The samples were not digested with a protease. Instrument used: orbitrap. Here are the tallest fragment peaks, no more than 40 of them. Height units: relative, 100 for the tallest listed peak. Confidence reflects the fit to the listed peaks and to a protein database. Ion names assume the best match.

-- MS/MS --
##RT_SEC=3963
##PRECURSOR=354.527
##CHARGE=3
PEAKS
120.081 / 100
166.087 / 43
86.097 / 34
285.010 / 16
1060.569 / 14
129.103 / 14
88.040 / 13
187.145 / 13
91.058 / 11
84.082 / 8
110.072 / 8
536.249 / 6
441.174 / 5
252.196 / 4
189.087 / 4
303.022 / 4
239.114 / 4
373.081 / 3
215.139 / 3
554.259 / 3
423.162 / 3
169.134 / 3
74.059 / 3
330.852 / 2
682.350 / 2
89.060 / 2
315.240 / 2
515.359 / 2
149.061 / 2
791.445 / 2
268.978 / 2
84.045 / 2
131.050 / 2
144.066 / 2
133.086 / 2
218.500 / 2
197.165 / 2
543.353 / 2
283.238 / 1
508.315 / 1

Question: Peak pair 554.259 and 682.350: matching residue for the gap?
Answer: gap=128.091; residue=lysine (K); residue mass=128.095

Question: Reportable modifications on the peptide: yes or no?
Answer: No, there is none to report.

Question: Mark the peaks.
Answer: 74.06 imm. T, 84.08 imm. K-NH3, 86.10 imm. L/I, 88.04 a1, 110.07 imm. H, 120.08 imm. F, 166.09 y1, 187.15 TL-CO internal, 189.09 a2, 215.14 TL internal, 239.11 TH internal, 423.16 b4-H2O, 441.17 b4, 508.32 y4, 536.25 b5-H2O, 554.26 b5, 682.35 b6

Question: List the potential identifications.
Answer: DTHSLKTLF, probability 0.99